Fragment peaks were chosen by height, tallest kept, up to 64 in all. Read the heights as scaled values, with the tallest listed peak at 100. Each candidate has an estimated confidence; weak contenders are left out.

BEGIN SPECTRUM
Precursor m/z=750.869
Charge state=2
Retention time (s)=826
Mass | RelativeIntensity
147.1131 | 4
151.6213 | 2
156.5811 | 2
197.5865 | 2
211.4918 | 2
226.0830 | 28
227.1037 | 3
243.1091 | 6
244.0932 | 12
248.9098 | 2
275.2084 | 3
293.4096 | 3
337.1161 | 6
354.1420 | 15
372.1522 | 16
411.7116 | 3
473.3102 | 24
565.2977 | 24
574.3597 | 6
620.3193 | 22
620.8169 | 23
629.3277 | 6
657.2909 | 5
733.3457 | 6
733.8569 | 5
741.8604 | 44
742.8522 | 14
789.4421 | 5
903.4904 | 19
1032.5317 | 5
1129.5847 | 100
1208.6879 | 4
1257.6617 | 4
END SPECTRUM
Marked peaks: y1+ = 147.11; y2+ = 275.21; y4+ = 473.31; y5+ = 574.36; y7+ = 789.44; y8+ = 903.49; y9+ = 1032.53; y10+ = 1129.58; y10++ = 565.30; y11++ = 629.33; b2+ = 244.09; b3+ = 372.15; y11-H2O++ = 620.32; y11-NH3++ = 620.82; b2-H2O+ = 226.08; b3-H2O+ = 354.14; parent-H2O++ = 741.86; int PE = 227.10; int NQ = 243.11
Likeliest peptide: ENQPENSQTPTKK
Probability: 0.99
Modifications: none | Elemental formula: C61H101N19O25 | Share of listed intensity explained: 86% | Cleavages seen: 9 of 12 | Protein: Cell division cycle protein 20 homolog (CDC20, Q12834) | Protein positions: 98-110 | Stretches of unproven order: E1-N2, S7-Q8, P10-T11

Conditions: Sample source (organism): Homo sapiens. Recorded for this sample: strain: HEK293T; material: virus-like particles; genotype: GAG-unrelated bait (control). Proteolysis: trypsin. Fragmentation type: HCD.